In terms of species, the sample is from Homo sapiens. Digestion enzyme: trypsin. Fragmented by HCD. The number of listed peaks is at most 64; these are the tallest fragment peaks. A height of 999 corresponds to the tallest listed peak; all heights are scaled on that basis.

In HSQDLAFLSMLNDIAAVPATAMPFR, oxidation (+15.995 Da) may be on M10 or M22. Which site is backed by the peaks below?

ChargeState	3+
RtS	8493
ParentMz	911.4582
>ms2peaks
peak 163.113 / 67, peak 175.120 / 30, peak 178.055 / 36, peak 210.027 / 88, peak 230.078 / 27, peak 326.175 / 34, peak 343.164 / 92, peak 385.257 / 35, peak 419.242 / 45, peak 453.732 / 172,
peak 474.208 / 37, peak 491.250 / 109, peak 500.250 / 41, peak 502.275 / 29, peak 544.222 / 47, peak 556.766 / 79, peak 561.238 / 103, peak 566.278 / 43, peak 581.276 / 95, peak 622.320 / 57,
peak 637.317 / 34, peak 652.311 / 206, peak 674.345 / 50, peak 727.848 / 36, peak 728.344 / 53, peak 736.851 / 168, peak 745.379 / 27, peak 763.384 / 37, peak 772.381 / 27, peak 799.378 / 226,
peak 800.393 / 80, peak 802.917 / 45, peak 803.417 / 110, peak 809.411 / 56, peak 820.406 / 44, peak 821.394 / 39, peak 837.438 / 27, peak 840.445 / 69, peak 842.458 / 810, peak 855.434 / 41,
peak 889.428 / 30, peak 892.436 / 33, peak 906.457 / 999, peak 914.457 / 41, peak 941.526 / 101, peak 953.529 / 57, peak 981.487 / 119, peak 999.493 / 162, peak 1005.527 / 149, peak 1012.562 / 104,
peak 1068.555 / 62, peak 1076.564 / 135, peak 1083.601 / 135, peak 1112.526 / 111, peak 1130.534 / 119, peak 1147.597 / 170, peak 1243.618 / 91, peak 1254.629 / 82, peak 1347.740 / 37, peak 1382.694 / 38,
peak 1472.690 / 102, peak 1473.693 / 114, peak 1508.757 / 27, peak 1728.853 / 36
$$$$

Assigned site M22: HSQDLAFLSMLNDIAAVPATAM[Oxidation]PFR. y8++ at 453.732, y8 at 906.457 and y11 at 1147.597 will fit M22 but will not fit M10.

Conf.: near certain, 99%
Labelled peaks: y1 (175.12) | internal ND (230.08) | internal LND (343.16) | y3 (419.24) | y8++ (453.73) | internal MLND (474.21) | b9-H2O++ (491.25) | b9++ (500.25) | b10-H2O++ (556.77) | y4 (566.28) | b5 (581.28) | b11++ (622.32) | y5 (637.32) | b6 (652.31) | b13-H2O++ (727.85) | b13-NH3++ (728.34) | b13++ (736.85) | y14++ (745.38) | b7 (799.38) | y7 (809.41) | b15-NH3++ (820.41) | y8-CH4SO (842.46) | b16-H2O++ (855.43) | y8-NH3 (889.43) | y8 (906.46) | y9-CH4SO (941.53) | b9-H2O (981.49) | b9 (999.49) | y9 (1005.53) | y10-CH4SO (1012.56) | y10 (1076.56) | y11-CH4SO (1083.60) | b10-H2O (1112.53) | b10 (1130.53) | y11 (1147.60) | b11 (1243.62) | y23++ (1254.63) | b13 (1472.69) | b13 isotope (1473.69)